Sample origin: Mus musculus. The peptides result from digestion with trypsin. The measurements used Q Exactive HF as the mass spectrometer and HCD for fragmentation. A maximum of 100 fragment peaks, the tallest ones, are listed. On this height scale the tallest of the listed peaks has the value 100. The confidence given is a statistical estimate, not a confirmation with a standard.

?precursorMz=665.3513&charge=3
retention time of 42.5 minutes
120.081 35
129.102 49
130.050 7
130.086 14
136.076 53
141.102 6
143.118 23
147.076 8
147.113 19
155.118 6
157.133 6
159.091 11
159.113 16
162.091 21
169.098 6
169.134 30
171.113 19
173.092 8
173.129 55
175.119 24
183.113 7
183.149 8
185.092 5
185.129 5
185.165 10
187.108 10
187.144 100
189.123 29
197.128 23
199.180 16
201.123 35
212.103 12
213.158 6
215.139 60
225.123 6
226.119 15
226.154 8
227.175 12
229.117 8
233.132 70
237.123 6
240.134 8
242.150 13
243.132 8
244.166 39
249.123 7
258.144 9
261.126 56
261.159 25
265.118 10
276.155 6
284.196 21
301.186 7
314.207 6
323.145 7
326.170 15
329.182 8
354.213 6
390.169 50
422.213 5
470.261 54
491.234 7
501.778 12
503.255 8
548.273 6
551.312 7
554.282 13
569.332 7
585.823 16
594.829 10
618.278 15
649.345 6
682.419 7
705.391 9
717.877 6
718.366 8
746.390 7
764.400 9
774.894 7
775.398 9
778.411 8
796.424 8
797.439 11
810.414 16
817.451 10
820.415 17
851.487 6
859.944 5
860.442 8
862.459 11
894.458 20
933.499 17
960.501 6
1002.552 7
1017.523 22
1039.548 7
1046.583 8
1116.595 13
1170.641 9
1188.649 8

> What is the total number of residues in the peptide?
The peptide is 19 residues long.

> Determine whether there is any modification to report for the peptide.
Yes - oxidation on M1.

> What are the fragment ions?
233.132 is a2; 261.126 is b2; 390.169 is b3; 189.123 is y2; 197.128 is b2-CH4SO; 894.458 is b17-H2O++; 171.113 is y2-H2O; 810.414 is b15++; 618.278 is b5; 326.170 is b3-CH4SO; 554.282 is b5-CH4SO; 775.398 is b14++ M+1; 258.144 is y3-H2O; 503.255 is b4; 860.442 is b16++ M+1; 746.390 is b13++; 774.894 is b14++; 649.345 is b11++; 276.155 is y3; 717.877 is b12++; 859.944 is b16++

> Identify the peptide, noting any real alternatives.
- M(ox)LEIDPQKVNIHGGAVSLG | very high

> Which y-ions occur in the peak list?
y2 and y3.